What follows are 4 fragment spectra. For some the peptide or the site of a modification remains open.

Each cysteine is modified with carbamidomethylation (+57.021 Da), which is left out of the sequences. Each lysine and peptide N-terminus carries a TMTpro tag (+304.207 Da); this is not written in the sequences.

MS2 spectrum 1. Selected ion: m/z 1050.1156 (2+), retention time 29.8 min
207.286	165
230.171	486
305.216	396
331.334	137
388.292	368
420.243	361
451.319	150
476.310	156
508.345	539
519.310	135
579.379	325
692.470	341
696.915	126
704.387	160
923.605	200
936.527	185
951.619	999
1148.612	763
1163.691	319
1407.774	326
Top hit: DVKPDEDLAGK
Probability correct: 0.99
Not ruled out: none in contention
Precursor mass error: +3.6 ppm
Organism: Mus musculus
Order taken from the database: P4-D5, E6-D7
Ions assigned: 305.216 cleaved tag | 420.243 b1 | 451.319 y1 | 508.345 y2 | 519.310 b2 | 579.379 y3 | 692.470 y4 | 704.387 b7^2 | 923.605 a3 | 936.527 y6 | 951.619 b3 | 1148.612 y8 | 1163.691 b5 | 1407.774 b7

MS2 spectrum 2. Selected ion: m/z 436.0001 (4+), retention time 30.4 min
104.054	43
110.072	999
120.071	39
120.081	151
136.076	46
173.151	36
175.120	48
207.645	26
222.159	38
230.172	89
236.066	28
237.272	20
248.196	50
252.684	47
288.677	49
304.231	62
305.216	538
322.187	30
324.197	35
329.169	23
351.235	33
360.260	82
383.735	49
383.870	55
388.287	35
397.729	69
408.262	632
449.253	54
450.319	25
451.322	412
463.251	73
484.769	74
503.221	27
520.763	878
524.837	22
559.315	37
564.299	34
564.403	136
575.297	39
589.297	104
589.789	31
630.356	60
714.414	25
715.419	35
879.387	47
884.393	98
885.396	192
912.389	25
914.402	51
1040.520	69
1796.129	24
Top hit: RDAFMDHLK
Probability correct: 0.99
Not ruled out: none in contention
Precursor mass error: +4.3 ppm
Organism: Mus musculus
Order taken from the database: R1-D2
Ions assigned: 104.054 Imm-M | 110.072 Imm-H | 120.081 Imm-F | 288.677 b2^2 | 305.216 cleaved tag | 324.197 b3^2 | 351.235 y3^2 | 397.729 b4^2 | 451.322 y1 | 463.251 b5^2 | 520.763 b6^2 | 559.315 b2-NH3 | 564.403 y2 | 589.297 b7^2 | 630.356 b3-NH3 | 1040.520 b6

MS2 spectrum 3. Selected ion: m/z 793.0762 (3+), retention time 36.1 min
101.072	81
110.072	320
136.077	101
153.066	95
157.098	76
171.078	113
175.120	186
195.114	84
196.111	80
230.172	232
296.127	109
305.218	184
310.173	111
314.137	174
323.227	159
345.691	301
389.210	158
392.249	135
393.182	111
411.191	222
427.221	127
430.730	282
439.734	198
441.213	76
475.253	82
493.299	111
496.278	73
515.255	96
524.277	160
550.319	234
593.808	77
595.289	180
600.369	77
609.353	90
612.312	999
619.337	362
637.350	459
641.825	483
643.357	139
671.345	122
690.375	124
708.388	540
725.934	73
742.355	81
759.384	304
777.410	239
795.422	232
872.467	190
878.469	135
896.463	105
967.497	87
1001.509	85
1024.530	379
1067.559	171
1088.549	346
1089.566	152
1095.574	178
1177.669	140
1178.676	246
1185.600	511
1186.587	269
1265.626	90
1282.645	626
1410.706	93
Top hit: STGSASTAGAPPSELFPGPGER
Probability correct: 0.99
Not ruled out: none in contention
Precursor mass error: +7.8 ppm
Organism: Mus musculus
Order taken from the database: G18-E21
Ions assigned: 175.120 y1 | 195.114 internal PP | 296.127 internal PSE-H2O | 305.218 cleaved tag | 314.137 internal PSE | 392.249 b1 | 411.191 internal PPSE | 427.221 internal PSEL | 441.213 y4-NH3 | 493.299 b2 | 515.255 y5 | 524.277 internal PPSEL | 550.319 b3 | 595.289 y6-NH3 | 609.353 a4 | 612.312 y6 | 619.337 b4-H2O | 637.350 b4 | 641.825 y12^2 | 671.345 internal PPSELF | 690.375 b5-H2O | 708.388 b5 | 742.355 y7-NH3 | 759.384 y7 | 777.410 b6-H2O | 795.422 b6 | 872.467 y8 | 878.469 b7-H2O | 896.463 b7 | 967.497 b8 | 1001.509 y9 | 1024.530 b9 | 1088.549 y10 | 1095.574 b10 | 1185.600 y11 | 1265.626 y12-NH3 | 1282.645 y12 | 1410.706 y14

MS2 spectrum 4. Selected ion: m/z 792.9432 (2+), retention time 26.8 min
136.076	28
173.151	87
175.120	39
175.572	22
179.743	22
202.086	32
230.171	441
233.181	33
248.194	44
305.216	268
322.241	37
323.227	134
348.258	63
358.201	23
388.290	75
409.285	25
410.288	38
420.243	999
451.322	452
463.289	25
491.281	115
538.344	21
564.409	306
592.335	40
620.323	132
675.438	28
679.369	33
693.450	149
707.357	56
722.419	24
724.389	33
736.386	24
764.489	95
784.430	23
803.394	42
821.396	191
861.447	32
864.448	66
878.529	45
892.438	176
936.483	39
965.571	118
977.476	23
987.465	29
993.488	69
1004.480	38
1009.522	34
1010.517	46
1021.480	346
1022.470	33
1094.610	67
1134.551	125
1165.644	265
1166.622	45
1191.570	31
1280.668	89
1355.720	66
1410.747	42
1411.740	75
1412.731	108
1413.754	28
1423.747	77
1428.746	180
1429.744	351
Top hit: DAFMDHLK
Probability correct: 0.80
Not ruled out: none in contention
Ions assigned: 305.216 cleaved tag | 420.243 b1 | 451.322 y1 | 463.289 a2 | 491.281 b2 | 564.409 y2 | 784.430 prec-NH3^2 | 993.488 a6 | 1021.480 b6 | 1094.610 y6 | 1165.644 y7

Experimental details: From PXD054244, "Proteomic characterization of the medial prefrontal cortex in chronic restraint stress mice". The sample derives from Mus musculus. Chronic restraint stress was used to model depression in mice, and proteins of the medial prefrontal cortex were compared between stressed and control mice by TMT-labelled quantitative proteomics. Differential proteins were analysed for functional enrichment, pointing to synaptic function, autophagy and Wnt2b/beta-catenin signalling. Recorded for this sample: material: medial prefrontal cortex. Protease: trypsin. For these measurements the instrument was Orbitrap Fusion Lumos.